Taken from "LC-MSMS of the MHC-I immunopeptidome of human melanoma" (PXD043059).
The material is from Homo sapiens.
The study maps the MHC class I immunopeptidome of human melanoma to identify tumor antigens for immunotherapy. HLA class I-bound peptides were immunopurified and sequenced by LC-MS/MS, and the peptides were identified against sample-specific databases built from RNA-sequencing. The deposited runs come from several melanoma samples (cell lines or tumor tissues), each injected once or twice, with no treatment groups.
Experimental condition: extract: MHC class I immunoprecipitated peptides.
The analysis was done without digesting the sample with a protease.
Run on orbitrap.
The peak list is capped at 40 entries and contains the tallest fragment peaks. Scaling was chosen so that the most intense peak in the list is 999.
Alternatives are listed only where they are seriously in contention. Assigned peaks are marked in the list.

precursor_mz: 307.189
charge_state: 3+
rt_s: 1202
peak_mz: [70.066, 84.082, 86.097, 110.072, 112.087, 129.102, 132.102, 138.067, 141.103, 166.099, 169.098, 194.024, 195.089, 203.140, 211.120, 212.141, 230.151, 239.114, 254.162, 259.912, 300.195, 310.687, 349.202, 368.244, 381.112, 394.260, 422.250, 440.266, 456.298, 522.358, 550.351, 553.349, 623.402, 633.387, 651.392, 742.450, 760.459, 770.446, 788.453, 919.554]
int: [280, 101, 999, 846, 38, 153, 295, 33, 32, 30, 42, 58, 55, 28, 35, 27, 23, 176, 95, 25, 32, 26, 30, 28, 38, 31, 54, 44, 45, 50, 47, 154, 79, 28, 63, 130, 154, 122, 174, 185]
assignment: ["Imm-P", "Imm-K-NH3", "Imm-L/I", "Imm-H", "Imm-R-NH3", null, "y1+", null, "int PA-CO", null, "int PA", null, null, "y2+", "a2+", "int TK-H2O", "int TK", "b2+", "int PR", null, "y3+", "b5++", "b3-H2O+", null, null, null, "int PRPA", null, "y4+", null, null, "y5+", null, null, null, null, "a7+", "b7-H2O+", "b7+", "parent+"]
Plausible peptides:
- HTKPRPAL [99%]
Mods: none; Elemental formula: C41H70N14O10; Theoretical neutral mass: 918.5399 Da; Cleavages seen: 6 of 7; Source protein: Calcineurin-binding protein cabin-1 (CABIN1, Q9Y6J0); Position in protein: 1963-1970; Species: Homo sapiens; Observed mass: 918.545 Da